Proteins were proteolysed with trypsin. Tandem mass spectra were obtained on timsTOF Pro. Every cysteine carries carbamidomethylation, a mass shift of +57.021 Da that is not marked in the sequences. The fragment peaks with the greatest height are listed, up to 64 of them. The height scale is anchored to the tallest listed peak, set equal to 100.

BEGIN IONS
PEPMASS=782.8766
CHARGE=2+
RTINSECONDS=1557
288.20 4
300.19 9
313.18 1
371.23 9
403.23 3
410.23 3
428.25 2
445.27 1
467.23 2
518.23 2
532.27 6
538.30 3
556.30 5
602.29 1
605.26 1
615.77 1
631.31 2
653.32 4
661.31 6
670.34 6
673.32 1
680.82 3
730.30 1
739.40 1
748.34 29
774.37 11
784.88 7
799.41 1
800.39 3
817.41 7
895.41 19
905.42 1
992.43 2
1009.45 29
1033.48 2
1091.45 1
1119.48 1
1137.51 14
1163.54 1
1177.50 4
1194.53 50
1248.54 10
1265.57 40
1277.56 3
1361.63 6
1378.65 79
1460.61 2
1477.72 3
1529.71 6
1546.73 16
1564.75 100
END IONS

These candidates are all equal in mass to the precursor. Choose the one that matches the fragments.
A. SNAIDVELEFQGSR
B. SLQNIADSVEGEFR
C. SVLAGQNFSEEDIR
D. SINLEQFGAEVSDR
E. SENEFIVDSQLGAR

C. Matching the b and y ions to the spectrum gives 1 for A, 3 for B, 20 for C, 3 for D and 1 for E.

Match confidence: almost certain
Fragment matches:
- y2, 288.20
- b3, 300.19
- b4, 371.23
- y3, 403.23
- b5-H2O, 410.23
- b5, 428.25
- y4, 532.27
- b6-H2O, 538.30
- b6, 556.30
- b7-NH3, 653.32
- y5, 661.31
- b7, 670.34
- y12-H2O²⁺, 680.82
- y6, 748.34
- prec-NH3²⁺, 774.37
- b8-H2O, 799.41
- b8-NH3, 800.39
- b8, 817.41
- y7, 895.41
- y8-NH3, 992.43
- y8, 1009.45
- b10, 1033.48
- y9-H2O, 1119.48
- y9, 1137.51
- y10-NH3, 1177.50
- y10, 1194.53
- y11-NH3, 1248.54
- y11, 1265.57
- b12, 1277.56
- y12-NH3, 1361.63
- y12, 1378.65
- y13, 1477.72
- prec, 1564.75